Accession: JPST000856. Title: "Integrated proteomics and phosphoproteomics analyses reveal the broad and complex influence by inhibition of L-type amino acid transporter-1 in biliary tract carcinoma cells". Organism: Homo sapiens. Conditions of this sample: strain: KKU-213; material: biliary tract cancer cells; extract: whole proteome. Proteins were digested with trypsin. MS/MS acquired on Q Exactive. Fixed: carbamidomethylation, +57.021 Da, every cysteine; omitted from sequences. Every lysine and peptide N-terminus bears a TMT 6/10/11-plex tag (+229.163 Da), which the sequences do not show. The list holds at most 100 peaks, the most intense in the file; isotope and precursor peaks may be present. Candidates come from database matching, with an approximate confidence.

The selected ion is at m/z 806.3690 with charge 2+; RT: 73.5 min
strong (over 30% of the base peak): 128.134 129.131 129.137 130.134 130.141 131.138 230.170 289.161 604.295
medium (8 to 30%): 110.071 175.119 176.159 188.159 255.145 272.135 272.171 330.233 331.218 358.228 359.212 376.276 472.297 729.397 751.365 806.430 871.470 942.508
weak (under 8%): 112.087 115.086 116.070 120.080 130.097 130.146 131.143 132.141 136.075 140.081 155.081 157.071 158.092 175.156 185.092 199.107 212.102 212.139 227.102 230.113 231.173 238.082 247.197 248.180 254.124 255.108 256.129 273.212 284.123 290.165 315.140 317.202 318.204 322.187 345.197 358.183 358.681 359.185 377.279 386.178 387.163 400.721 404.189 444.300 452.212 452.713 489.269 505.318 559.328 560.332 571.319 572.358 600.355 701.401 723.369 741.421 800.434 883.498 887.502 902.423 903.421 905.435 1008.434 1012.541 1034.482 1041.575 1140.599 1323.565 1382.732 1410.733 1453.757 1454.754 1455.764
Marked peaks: y1 at 175.12, y2 at 289.16, y3 at 404.19, y9 at 1008.43, b1 at 358.23, b2 at 489.27, b3 at 604.30, b4 at 751.37, b6 at 905.44, b7 at 1034.48, b10 at 1323.57, y1-NH3 at 158.09, y2-NH3 at 272.14, y3-H2O at 386.18, y3-NH3 at 387.16, a1 at 330.23, a4 at 723.37, int PGE at 284.12, immonium R-NH3 at 112.09, immonium F at 120.08, whole tag at 230.17, tag reporter at 128.13, tag reporter at 129.13, tag reporter at 129.14, tag reporter at 130.13, tag reporter at 130.14, tag reporter at 130.15, tag reporter at 131.14, tag reporter at 131.14, tag reporter iso1 at 132.14, whole tag iso1 at 231.17, y2 iso1 at 290.17
Shortlist:
  QMDFPGESSN(+0.98)NR (99%)
Calculated monoisotopic mass: 1610.7198 Da; Explained intensity: 70%; Backbone bonds with an ion: 9 of 11; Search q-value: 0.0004; Source protein: Zinc finger protein 638 (ZNF638, Q14966); Position in protein: 271-282; Organism: Homo sapiens; Observed mass: 1610.723 Da